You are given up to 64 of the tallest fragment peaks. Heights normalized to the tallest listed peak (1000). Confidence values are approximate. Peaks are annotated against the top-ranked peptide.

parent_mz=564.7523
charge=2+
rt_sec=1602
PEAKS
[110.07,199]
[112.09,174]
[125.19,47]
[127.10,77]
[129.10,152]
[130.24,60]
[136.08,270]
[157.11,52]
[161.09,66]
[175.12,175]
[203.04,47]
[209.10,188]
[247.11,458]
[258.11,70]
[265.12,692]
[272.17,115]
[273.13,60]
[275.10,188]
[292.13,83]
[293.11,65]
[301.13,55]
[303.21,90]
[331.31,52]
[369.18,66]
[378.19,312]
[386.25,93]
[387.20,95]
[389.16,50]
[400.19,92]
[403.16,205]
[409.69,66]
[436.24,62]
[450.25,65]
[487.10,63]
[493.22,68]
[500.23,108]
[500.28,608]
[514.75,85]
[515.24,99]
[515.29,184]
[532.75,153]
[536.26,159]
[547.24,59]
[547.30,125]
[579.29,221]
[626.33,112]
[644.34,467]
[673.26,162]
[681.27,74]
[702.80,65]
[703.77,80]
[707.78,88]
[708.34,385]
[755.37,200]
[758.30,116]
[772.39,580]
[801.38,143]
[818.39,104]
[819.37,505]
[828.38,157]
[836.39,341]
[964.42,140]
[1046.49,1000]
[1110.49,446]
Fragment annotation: y2 at 303.21, y3 at 450.25, y4 at 579.29, y5 at 708.34, y6 at 836.39, y7^2 at 500.23, b2 at 293.11, y1-H2O at 129.10, y3-CH4SO at 386.25, y4-CH4SO at 515.29, y5-CH4SO at 644.34, y6-CH4SO at 772.39, y6-H2O at 818.39, y6-NH3 at 819.37, y6-H2O^2 at 409.69, b2-H2O at 275.10, b3-H2O at 403.16, a2 at 265.12, precursor-CH4SO^2 at 532.75, immonium R-NH3 at 112.09, immonium Y at 136.08
Candidate sequences:
- EYQEEM(ox)RK [0.99]
PTMs: oxidation on M6
Precursor mass error: -1.5 ppm
Share of listed intensity explained: 44%
Backbone bonds with an ion: 6 of 7
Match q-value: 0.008

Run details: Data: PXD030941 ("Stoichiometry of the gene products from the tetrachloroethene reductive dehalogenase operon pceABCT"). Protease: trypsin. The instrument in this experiment was Orbitrap Exploris 480.